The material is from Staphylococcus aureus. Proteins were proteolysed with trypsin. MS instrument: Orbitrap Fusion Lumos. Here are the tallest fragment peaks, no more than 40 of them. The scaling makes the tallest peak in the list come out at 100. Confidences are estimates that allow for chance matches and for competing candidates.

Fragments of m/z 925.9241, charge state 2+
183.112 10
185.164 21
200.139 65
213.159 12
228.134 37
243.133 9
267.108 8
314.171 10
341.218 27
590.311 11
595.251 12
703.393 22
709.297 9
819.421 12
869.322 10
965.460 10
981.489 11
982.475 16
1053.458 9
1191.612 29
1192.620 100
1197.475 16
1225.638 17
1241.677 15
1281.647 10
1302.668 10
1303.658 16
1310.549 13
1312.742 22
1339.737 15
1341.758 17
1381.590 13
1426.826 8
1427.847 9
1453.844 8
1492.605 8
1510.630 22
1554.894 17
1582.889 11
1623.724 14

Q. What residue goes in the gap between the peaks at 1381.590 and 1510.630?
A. The residue matching the gap of 129.040 is glutamate (E), residue mass 129.043.

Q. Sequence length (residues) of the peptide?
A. Residue count: 15.

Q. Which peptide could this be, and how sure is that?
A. NLLEALNDQMNHEYF - 0.99

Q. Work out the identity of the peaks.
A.
m/z 595.251: y4
m/z 709.297: y5
m/z 1197.475: y9
m/z 1310.549: y10
m/z 1381.590: y11
m/z 1510.630: y12
m/z 1623.724: y13
m/z 228.134: b2
m/z 341.218: b3
m/z 1492.605: y12-H2O
m/z 200.139: a2
m/z 314.171: LEA internal

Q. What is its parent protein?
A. Bacterial non-heme ferritin (ftnA, Q99SZ3), residues 5 to 19.

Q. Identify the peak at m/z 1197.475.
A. Identity of m/z 1197.475: y9 - the last 9 residues (NDQMNHEYF), charge 1+.

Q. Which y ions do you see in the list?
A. y4, y5, y9, y10, y11, y12 and y13.

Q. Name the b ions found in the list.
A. b2 and b3.